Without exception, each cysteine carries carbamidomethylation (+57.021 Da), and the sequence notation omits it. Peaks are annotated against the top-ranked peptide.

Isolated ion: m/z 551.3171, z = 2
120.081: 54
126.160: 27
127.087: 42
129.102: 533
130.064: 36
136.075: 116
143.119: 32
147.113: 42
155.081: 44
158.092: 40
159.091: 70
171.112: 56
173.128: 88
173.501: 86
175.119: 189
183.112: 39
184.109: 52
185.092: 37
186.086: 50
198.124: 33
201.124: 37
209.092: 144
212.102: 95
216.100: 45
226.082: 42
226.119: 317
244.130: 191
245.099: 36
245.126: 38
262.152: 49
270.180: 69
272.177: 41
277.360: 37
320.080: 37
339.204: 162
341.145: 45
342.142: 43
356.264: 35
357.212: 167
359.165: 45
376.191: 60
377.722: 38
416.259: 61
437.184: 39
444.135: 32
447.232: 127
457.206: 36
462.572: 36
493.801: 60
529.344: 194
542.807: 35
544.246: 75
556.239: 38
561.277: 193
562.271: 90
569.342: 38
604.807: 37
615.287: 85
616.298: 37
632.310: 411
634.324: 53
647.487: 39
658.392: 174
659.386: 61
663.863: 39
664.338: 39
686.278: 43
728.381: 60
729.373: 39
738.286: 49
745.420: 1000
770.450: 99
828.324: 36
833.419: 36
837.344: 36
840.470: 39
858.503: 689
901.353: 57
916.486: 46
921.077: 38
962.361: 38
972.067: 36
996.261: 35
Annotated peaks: no ion series assigned
Suggested sequence: unassigned
Several fragments fit a peptide of similar m/z: KKVWLDPNETNEIANANSR/4 at m/z 550.53, with y1 175.119, y2 262.152, b3 356.264, y3 376.191, y4 447.232, y5 561.277, y6 632.310, b6 770.450

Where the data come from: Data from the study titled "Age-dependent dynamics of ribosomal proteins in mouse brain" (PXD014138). The sample was taken from Mus musculus. Conditions of this sample: strain: CD-1 IGS. For digestion, trypsin was used. Acquired on Orbitrap Fusion.